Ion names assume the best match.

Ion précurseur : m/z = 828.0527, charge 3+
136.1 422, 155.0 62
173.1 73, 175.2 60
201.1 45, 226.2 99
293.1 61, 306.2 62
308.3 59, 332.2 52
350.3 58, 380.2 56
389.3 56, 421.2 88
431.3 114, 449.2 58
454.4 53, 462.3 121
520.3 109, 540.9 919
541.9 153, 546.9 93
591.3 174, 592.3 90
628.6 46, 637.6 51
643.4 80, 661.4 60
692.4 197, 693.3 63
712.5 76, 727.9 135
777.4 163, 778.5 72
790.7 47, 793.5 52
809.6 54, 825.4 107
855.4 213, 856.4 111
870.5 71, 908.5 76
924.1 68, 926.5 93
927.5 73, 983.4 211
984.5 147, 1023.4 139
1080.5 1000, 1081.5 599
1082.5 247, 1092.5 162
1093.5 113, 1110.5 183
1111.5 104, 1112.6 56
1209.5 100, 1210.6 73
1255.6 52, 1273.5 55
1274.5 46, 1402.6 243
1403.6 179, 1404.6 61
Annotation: 1080.5 -> y10, 540.9 -> y10²⁺, 1081.5 -> y10 isotope, 136.1 -> Y immonium, 1402.6 -> b13, 855.4 -> y7, 983.4 -> y9, 692.4 -> y6, 1110.5 -> b11, 1403.6 -> b13 isotope, 591.3 -> b6 or y5, 777.4 -> b8, 1092.5 -> b11-H2O, 984.5 -> y9 isotope, 1023.4 -> b10, 462.3 -> y4, 1093.5 -> b11-H2O isotope, 856.4 -> y7 isotope, 520.3 -> b5, 1111.5 -> b11 isotope, 1209.5 -> y11, 546.9 -> b11-H2O²⁺, 926.5 -> y8, 421.2 -> b4, 908.5 -> b9, 1210.6 -> y11 isotope, 778.5 -> b8 isotope, 693.3 -> y6 isotope, 306.2 -> y2, 175.2 -> y1, 308.3 -> b3, 389.3 -> b8²⁺, 1273.5 -> b12, 1255.6 -> b12-H2O, 637.6 -> b12²⁺, 1274.5 -> b12 isotope
Candidate: VAHIVAGEMDSYEPGAYTEGVMR
Est. probability: 99%
Modified residues: none
Formula: C107H164N28O36S2
Error: +2.3 ppm
Share of listed intensity explained: 75%
Protein match: Catenin alpha-3 (Ctnna3, Q65CL1)
Location: 547-569
Residues whose order the peaks leave open: V1-H3, A6-E8, T18-E19, G20-V21

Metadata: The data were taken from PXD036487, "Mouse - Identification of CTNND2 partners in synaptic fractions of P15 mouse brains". The sample under study is from Mus musculus. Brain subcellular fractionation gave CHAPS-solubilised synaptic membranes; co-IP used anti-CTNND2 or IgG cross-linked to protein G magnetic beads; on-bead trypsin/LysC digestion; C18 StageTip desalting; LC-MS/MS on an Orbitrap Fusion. Recorded for this sample: strain: Swiss; material: brain synaptic membrane fraction; time: postnatal day 15. The digesting enzyme was trypsin. Mass spectrometer Orbitrap Fusion, fragmentation HCD. Fragment masses are of low resolution, good to about 0.5 m/z.